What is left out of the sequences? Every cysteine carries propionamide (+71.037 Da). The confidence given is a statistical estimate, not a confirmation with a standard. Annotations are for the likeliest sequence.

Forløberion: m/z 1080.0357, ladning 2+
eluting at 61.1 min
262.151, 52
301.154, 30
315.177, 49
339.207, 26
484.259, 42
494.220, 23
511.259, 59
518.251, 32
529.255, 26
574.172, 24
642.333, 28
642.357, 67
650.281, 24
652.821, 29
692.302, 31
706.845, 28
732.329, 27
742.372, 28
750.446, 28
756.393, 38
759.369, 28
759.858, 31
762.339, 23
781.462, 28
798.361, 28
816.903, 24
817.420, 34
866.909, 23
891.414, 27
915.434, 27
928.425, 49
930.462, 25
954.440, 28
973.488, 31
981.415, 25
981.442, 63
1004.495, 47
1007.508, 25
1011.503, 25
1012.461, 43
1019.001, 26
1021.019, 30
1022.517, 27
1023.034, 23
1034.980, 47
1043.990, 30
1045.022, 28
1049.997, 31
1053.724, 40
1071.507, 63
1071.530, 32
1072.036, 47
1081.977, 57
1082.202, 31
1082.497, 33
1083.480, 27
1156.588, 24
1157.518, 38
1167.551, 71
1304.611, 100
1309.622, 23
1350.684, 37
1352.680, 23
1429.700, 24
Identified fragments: [(1304.611, "y11"), (1167.551, "y10"), (642.357, "b6"), (511.259, "b5-H2O"), (262.151, "y2"), (1004.495, "y9"), (1072.036, "p-NH3²⁺ M+1"), (756.393, "b7"), (1350.684, "b13-H2O"), (1071.530, "p-NH3²⁺"), (652.821, "y11²⁺"), (759.369, "y13²⁺"), (1022.517, "y18²⁺"), (529.255, "b5"), (930.462, "y16²⁺")]
Call: DALTQINVHYGGVQNLCSR (0.99)
Backbone bonds with an ion: 9 of 18
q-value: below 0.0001
Source protein: Plasma membrane calcium-transporting ATPase 4 (ATP2B4, P23634)
Species: Homo sapiens
Order not fixed by the main ion series: A2-L3, T4-Q5, G11-C17, S18-R19

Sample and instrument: The sample was obtained from Homo sapiens. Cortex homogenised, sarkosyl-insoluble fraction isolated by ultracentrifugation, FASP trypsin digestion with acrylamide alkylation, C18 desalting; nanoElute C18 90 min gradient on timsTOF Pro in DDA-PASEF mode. Experimental condition: material: cerebral cortex; clinical group: chronic traumatic encephalopathy; extract: sarkosyl-insoluble fraction. The protease used was trypsin. MS instrument: timsTOF Pro.